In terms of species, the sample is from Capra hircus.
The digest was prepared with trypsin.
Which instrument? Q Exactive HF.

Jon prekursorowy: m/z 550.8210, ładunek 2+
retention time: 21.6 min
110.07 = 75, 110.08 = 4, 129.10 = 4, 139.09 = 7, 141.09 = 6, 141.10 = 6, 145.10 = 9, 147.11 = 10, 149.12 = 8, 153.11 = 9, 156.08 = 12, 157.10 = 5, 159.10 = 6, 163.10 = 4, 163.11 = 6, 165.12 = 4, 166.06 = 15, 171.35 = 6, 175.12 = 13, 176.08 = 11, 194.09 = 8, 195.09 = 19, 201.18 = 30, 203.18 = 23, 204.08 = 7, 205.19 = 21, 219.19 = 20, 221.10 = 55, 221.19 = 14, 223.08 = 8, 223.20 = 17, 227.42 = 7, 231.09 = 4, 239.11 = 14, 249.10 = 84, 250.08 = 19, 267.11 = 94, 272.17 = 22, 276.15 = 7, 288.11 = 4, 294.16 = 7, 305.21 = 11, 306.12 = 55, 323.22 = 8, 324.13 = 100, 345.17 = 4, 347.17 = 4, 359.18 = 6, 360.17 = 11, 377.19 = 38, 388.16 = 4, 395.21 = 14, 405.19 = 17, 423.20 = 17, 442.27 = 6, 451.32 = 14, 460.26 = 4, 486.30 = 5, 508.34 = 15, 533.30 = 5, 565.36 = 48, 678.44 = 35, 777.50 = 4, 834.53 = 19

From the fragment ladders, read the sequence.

Neutral precursor mass: 1099.627 Da, from m/z 550.8210 at charge 2+.

From the C-terminus, the y series, with water plus one proton (19.018) as its origin:
y1 451.32: +432.30 = K(+304.21)
y2 508.34: +57.02 = G
y3 565.36: +57.02 = G
y4 678.44: +113.08 = L/I
y5 777.50: +99.06 = V
y6 834.53: +57.03 = G
Spacing between the final y ion and MH+: 266.10 = possibly E + H

Here is the b series, read from the N-terminus and starting from a proton (1.007):
b2 267.11: +266.10 = possibly E + H
b3 324.13: +57.02 = G
b4 423.20: +99.07 = V

What the steps support is <gap 266.10>GVLGGK(+304.21); they leave the rest open. Read L as L or I.

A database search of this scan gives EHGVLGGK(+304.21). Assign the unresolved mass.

266.10 Da is EH, whose residues add up to 266.102.
The whole peptide comes to 1099.629 Da, against 1099.627 measured.

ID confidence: confident, 99%
Interpreted peaks:
ion	m/z
b3	324.13
b2	267.11
b2-H2O	249.10
imm(H)	110.07
b3-H2O	306.12
y3	565.36
y4	678.44
y6	834.53
internal HG	195.09
b4-H2O	405.19
b4	423.20
y2	508.34
y1	451.32
a4	395.21
a2	239.11
intact tag	305.21
internal HGV	294.16
internal GV	157.10
y7++	486.30
internal GV-CO	129.10
y5	777.50